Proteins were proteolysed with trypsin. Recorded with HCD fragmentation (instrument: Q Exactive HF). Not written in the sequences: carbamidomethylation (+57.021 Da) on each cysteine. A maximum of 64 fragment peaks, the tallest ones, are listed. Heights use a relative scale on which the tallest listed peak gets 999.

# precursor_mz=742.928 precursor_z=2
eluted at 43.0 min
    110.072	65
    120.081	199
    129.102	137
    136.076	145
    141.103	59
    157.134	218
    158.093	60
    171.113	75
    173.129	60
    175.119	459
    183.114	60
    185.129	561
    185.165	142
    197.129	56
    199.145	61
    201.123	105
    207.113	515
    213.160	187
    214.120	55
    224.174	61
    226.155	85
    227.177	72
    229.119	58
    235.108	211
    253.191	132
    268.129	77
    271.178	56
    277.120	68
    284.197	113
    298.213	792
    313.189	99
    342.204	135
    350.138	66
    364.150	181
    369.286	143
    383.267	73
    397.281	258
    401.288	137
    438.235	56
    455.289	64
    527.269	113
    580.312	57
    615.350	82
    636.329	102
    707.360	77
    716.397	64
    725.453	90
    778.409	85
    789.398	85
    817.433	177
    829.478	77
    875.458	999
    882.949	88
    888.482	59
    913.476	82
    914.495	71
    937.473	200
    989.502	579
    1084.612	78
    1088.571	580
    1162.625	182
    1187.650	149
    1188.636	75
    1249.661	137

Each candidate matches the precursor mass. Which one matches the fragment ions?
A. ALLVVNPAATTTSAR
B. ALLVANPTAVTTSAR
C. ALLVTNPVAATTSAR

Select A (ALLVVNPAATTTSAR). Matched fragment ions of the b and y series: 11 for A, 6 for B and 6 for C.

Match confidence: confident
Marked peaks:
- 875.46: y9
- 298.21: b3
- 1088.57: y11
- 989.50: y10
- 185.13: b2
- 175.12: y1
- 397.28: b4
- 157.13: a2
- 213.16: internal-LV
- 1187.65: y12
- 369.29: a4
- 185.17: internal-LV-CO
- 636.33: y6
- 313.19: internal-VVN
- 778.41: y8
- 227.18: internal-LL
- 199.15: internal-VV
- 158.09: y1-NH3
- 438.24: y9²⁺
- 214.12: internal-VN